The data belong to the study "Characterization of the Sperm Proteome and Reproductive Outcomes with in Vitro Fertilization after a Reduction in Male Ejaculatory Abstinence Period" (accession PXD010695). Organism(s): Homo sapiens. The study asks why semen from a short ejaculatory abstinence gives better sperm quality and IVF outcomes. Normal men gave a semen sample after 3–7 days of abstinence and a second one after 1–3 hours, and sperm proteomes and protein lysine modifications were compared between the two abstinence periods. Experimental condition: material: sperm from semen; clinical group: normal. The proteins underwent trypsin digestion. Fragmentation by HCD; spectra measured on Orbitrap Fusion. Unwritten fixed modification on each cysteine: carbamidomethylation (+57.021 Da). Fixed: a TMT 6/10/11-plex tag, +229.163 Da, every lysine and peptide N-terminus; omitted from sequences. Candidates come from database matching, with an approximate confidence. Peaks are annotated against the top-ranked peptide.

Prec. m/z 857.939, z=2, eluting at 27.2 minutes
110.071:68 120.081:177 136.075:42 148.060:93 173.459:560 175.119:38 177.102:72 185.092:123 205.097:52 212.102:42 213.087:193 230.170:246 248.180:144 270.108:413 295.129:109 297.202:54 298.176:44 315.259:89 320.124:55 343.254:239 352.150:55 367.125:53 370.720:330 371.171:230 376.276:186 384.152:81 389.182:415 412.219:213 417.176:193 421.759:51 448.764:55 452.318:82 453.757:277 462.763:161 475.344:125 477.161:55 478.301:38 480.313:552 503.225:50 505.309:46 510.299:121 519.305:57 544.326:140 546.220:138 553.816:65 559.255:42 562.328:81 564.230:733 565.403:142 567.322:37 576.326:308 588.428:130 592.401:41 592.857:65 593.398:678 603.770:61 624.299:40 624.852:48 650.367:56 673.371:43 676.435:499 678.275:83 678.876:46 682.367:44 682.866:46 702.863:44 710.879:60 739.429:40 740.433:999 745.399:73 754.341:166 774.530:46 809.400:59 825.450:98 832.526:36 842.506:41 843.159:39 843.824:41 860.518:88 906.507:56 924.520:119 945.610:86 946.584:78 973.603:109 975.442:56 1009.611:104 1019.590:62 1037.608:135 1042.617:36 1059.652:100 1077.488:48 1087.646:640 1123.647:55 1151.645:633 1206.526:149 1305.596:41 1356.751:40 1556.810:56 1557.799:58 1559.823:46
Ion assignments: [(148.060, "y1+"), (295.129, "y2+"), (352.150, "y3+"), (564.230, "y5+"), (678.275, "y6+"), (975.442, "y9+"), (343.254, "b1+"), (480.313, "b2+"), (593.398, "b3+"), (740.433, "b4+"), (924.520, "b6+"), (462.763, "b6++"), (1037.608, "b7+"), (519.305, "b7++"), (1151.645, "b8+"), (576.326, "b8++"), (624.852, "b9++"), (682.367, "b10++"), (710.879, "b11++"), (546.220, "y5-H2O+"), (676.435, "b4-CH4SO+"), (860.518, "b6-CH4SO+"), (906.507, "b6-H2O+"), (453.757, "b6-H2O++"), (973.603, "b7-CH4SO+"), (1019.590, "b7-H2O+"), (510.299, "b7-H2O++"), (1087.646, "b8-CH4SO+"), (567.322, "b8-H2O++"), (1356.751, "b11-CH4SO+"), (315.259, "a1+"), (452.318, "a2+"), (565.403, "a3+"), (1009.611, "a7+"), (1123.647, "a8+"), (177.102, "GF-CO internal"), (185.092, "PS internal"), (205.097, "GF internal"), (212.102, "NP internal"), (213.087, "PD internal"), (270.108, "PDG internal"), (298.176, "PSL internal"), (320.124, "DGF internal"), (384.152, "NPDG internal"), (412.219, "PSLN internal"), (417.176, "PDGF internal"), (624.299, "PSLNPD internal"), (110.071, "H immonium"), (120.081, "F immonium"), (230.170, "whole tag"), (682.866, "b10++ isotope")]
Candidates:
* IHIM[Oxidation]PSLNPDGFE | confident, 99%
Modified residues: oxidation on M4
Elemental formula: C74[13C]4H120N17[15N]O23S
Calculated mass: 1713.8599 Da
From protein: Carboxypeptidase E (CPE, P16870)
Species: Homo sapiens
Measured neutral mass: 1713.863 Da
Stretches of unproven order: P5-S6